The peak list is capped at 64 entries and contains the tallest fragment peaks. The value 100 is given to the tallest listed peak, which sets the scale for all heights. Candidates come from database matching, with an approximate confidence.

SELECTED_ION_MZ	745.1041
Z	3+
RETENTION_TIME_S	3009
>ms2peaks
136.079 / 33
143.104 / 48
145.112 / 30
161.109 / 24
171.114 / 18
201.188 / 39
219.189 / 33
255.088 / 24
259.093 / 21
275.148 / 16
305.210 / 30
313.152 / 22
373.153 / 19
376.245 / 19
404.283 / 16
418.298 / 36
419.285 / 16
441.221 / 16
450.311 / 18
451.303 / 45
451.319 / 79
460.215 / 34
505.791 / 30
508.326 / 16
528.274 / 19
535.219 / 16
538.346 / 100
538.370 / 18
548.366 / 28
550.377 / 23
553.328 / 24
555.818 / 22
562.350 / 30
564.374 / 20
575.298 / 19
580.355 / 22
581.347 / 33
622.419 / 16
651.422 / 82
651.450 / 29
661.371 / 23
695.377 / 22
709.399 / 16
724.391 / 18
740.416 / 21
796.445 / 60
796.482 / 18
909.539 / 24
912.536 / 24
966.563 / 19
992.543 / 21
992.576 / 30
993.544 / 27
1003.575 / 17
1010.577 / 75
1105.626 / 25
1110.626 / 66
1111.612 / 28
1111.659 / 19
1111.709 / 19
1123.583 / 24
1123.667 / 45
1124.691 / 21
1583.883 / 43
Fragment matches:
451.319  y1+ +K(itraq8)
538.346  y2+ +S
651.422  y3+ +L
912.536  y5+ +NF
1110.626  y7+ +PT
555.818  y7++
418.298  b1+ +(itraq8)-L
581.347  b2+ +Y
796.445  b5+ +TGG
909.539  b6+ +I
1010.577  b7+ +T
1123.667  b8+ +L
992.576  b7-H2O+
460.215  int PTNF
305.210  whole tag
Assignment: (itraq8)-LYTGGITLPTNFLSK(itraq8) - 0.99
PTMs: an iTRAQ 8-plex tag on the N-terminus and an iTRAQ 8-plex tag on K15 | Monoisotopic mass: 2232.2979 Da | Precursor error: -3.3 ppm | Explained intensity: 39% | Backbone bonds with an ion: 10 of 14 | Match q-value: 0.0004

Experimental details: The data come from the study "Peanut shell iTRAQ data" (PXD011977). Derived from Arachis hypogaea. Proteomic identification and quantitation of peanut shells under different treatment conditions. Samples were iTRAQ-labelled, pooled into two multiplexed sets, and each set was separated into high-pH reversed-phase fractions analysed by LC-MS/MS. Sample details: run type: fraction series; material: shell; extract: high-pH reversed-phase peptide fraction; itraq channels: mixed treatment conditions. Cleaved with trypsin. Data were collected on TripleTOF 5600.